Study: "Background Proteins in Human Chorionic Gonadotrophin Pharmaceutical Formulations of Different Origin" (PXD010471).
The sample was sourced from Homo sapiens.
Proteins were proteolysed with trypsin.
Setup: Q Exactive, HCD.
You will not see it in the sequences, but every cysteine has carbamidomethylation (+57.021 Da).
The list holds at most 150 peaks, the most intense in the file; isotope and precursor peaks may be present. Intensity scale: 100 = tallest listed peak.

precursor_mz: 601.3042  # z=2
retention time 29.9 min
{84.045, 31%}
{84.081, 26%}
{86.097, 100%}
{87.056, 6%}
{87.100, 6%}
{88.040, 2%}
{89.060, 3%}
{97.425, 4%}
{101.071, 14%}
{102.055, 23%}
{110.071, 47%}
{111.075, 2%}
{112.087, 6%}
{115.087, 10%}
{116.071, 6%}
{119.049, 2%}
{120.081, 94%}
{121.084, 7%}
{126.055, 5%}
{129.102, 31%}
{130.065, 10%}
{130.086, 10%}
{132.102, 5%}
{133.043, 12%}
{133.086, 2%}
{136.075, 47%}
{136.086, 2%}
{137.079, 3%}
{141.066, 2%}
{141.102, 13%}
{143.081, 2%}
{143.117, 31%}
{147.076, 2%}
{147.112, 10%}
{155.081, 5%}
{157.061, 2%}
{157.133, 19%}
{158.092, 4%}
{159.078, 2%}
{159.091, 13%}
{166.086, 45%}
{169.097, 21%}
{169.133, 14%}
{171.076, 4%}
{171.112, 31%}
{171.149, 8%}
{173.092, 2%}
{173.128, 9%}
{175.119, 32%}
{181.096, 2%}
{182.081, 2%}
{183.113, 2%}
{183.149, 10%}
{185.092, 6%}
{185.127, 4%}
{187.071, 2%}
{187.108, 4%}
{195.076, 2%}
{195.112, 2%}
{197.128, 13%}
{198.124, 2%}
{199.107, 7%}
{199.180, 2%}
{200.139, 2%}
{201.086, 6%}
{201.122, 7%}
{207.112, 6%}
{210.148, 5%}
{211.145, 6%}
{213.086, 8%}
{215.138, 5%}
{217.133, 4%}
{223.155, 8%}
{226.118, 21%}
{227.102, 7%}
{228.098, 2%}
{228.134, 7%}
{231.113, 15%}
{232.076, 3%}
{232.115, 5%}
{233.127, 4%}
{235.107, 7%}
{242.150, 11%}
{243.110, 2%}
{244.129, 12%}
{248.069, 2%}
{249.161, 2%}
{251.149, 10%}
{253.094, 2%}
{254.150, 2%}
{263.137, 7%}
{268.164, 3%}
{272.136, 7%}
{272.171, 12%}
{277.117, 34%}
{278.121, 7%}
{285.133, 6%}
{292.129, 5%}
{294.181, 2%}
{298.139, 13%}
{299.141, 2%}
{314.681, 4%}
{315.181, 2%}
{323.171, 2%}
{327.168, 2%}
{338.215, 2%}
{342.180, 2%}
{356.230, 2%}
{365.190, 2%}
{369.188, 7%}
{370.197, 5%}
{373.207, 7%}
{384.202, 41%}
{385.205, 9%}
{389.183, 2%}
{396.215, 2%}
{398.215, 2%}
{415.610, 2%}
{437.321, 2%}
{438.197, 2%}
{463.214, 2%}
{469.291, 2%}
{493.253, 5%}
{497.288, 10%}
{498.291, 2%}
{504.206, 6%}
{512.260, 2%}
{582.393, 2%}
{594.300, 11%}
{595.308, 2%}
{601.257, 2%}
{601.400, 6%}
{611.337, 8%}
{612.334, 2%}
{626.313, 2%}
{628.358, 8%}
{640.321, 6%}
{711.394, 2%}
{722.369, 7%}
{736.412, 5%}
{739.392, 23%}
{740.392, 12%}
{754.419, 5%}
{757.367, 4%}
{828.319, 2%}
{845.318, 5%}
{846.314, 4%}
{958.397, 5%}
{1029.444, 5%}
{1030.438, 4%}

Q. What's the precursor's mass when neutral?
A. Subtract 1.00728 from the m/z and multiply the result by 2: 1200.594 Da.

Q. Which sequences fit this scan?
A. VFHINQPAEF (0.95)

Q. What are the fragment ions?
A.
* 84.045 = immonium E-H2O
* 86.097 = immonium L/I
* 87.056 = immonium N
* 87.100 = immonium L/I M+1
* 101.071 = immonium Q
* 102.055 = immonium E
* 110.071 = immonium H
* 111.075 = immonium H M+1
* 120.081 = immonium F
* 121.084 = immonium F M+1
* 166.086 = y1
* 277.117 = y2-H2O
* 278.121 = y2-H2O M+1
* 298.139 = internal-PAE
* 299.141 = internal-PAE M+1
* 365.190 = internal-HIN
* 370.197 = b6(2+)
* 384.202 = b3
* 385.205 = b3 M+1
* 463.214 = y4
* 469.291 = a4
* 493.253 = internal-HINQ
* 497.288 = b4
* 498.291 = b4 M+1
* 512.260 = internal-FHIN
* 594.300 = b5-NH3
* 595.308 = b5-NH3 M+1
* 611.337 = b5
* 711.394 = a6
* 722.369 = b6-NH3
* 739.392 = b6
* 740.392 = b6 M+1

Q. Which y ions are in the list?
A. y1 and y4.